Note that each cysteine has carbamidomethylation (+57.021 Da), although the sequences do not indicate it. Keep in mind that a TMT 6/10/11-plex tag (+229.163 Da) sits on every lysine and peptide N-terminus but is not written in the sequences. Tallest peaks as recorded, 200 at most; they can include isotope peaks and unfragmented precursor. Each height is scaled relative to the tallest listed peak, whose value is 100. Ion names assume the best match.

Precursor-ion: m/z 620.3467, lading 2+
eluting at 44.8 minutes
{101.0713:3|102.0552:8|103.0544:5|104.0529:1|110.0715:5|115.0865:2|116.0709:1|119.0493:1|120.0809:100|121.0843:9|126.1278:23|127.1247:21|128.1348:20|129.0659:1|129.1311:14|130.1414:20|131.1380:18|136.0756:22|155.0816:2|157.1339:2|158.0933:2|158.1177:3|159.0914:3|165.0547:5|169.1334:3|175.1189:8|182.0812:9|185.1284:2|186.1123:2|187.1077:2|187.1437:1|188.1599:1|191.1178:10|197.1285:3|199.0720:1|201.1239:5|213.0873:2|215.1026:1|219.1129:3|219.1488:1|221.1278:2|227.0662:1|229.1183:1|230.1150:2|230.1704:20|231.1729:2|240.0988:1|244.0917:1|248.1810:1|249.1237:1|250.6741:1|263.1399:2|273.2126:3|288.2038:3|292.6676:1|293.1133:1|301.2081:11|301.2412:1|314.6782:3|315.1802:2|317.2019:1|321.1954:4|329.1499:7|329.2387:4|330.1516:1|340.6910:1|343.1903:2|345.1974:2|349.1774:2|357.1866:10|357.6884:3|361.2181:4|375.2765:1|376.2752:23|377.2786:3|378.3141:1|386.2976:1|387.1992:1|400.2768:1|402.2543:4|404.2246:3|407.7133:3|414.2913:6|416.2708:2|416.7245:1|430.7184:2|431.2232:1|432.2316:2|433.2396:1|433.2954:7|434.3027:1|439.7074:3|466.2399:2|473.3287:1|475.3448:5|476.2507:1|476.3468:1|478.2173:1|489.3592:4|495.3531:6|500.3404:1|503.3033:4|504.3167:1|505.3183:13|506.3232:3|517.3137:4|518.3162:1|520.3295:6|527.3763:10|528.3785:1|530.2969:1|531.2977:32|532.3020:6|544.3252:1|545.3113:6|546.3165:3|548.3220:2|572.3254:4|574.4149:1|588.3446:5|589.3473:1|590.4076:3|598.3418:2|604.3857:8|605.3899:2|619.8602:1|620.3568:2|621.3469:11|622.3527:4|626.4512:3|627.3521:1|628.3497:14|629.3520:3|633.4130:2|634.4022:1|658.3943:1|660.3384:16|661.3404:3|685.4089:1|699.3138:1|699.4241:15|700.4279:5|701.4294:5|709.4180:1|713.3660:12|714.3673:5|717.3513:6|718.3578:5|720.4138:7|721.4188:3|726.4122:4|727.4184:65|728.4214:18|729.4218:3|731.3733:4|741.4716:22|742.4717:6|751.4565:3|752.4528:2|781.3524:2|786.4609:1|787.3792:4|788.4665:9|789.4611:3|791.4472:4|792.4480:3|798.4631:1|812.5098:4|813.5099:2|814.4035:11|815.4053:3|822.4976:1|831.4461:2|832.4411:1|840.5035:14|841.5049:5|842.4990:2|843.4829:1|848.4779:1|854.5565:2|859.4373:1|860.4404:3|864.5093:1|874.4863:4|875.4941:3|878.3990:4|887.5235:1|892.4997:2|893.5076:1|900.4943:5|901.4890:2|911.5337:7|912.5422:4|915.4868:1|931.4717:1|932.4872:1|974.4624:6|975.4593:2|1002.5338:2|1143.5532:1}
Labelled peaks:
102.06	imm. E
120.08	imm. F
121.08	imm. F+i
126.13	reporter ion
127.12	reporter ion
128.13	reporter ion
129.13	reporter ion
130.14	reporter ion
131.14	reporter ion
136.08	imm. Y
157.13	internal IA-CO
169.13	internal PV-CO
182.08	y1
185.13	internal IA
191.12	internal AF-CO
197.13	internal PV
219.11	internal AF
230.17	whole tag
231.17	whole tag+i
273.21	a1
301.21	b1
329.15	y2
330.15	y2+i
402.25	b2
503.30	a3
531.30	b3
532.30	b3+i
628.35	b4
629.35	b4+i
699.42	a5
700.43	a5+i
727.42	b5
728.42	b5+i
729.42	b5+2i
812.51	a6
813.51	a6+i
822.50	b6-H2O
840.50	b6
841.50	b6+i
911.53	b7
912.54	b7+i
Call: ATEPVIAFY
Est. probability: 0.99
Formula: C57[13C]4H91N10[15N]O16
Matched intensity: 52%
Cleavages seen: 8 of 8
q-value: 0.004
Species: Homo sapiens
Neutral mass: 1238.679 Da
Cleavage: one end was not made by the enzyme

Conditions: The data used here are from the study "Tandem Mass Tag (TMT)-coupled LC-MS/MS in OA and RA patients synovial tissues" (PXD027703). The origin of the sample is Homo sapiens. Experimental condition: run type: fraction series; material: synovial tissue; mixed groups: rheumatoid arthritis pools and osteoarthritis pools; extract: high pH reversed-phase peptide fraction. Enzymatic digestion was performed using trypsin. Instrument and fragmentation method: Q Exactive, HCD.